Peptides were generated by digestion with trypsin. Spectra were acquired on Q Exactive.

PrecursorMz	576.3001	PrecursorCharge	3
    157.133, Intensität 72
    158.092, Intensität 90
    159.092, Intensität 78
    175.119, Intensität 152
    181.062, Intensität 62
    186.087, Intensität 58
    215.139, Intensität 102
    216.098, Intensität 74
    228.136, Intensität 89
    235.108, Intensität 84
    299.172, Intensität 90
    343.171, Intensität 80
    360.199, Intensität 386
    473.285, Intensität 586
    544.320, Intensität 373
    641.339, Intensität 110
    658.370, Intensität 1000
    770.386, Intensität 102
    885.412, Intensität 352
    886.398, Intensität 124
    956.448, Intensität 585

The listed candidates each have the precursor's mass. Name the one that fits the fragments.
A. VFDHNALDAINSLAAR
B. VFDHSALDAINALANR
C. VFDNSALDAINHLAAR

Answer: B
Ion matches (b and y): 1 for A, 8 for B and 1 for C.

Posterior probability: 99%
Peak identities:
* 158.092 = y1-NH3
* 175.119 = y1
* 186.087 = internal-NA
* 228.136 = internal-IN
* 299.172 = internal-AIN
* 343.171 = y3-NH3
* 360.199 = y3
* 473.285 = y4
* 544.320 = y5
* 641.339 = y6-NH3
* 658.370 = y6
* 770.386 = b7
* 885.412 = b8
* 956.448 = b9